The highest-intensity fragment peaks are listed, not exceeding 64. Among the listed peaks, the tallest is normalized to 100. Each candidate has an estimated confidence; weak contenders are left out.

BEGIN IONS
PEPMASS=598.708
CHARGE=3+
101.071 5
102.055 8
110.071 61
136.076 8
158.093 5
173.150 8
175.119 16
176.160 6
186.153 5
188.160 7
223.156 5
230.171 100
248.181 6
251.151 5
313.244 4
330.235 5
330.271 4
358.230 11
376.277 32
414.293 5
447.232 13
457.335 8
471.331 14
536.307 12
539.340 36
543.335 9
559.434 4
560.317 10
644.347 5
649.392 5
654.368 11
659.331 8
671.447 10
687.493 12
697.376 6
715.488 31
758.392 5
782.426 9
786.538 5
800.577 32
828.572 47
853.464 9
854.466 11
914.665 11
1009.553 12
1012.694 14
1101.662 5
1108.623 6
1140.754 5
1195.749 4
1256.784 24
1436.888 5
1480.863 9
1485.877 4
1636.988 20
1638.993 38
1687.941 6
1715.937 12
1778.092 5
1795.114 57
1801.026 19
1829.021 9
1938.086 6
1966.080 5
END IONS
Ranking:
1) (+229.16)-QK(+229.16)LIAQDYK(+229.16) 99%
Modified residues: a TMT 6/10/11-plex tag on the N-terminus, a TMT 6/10/11-plex tag on K2 and a TMT 6/10/11-plex tag on K9; Formula: C74[13C]12H143N16[15N]3O21; Calculated mass: 1793.1020 Da; Backbone bonds with an ion: 8 of 8; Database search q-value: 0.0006; Protein: Golgi apparatus protein 1 (GLG1, Q92896); Position in protein: 359-367; Protein's organism: Homo sapiens; Neutral mass: 1793.102 Da; Order taken from the database: none
Explained peaks: 376.277 y1, 539.340 y2, 654.368 y3, 782.426 y4, 853.464 y5, 1436.888 y8, 358.230 b1, 715.488 b2, 828.572 b3, 471.331 b4^2, 1012.694 b5, 1140.754 b6, 330.235 a1, 687.493 a2, 800.577 a3, 101.071 imm. Q, 136.076 imm. Y, 230.171 cleaved tag

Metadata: The sample was prepared from Homo sapiens. Sample details: strain: iPSC line with NKX2-1 GFP and SFTPC tdTomato reporters; material: iPSC-derived alveolar epithelial type 2 cells; genotype: doxycycline-inducible KRAS G12D in AAVS1; extract: whole proteome; tmt mix: doxycycline vs vehicle. Proteins were cut into peptides with trypsin. The experiment used Q Exactive HF-X as its mass spectrometer. Multiply charged fragments may be listed at their singly charged m/z, since the data were charge-deconvoluted.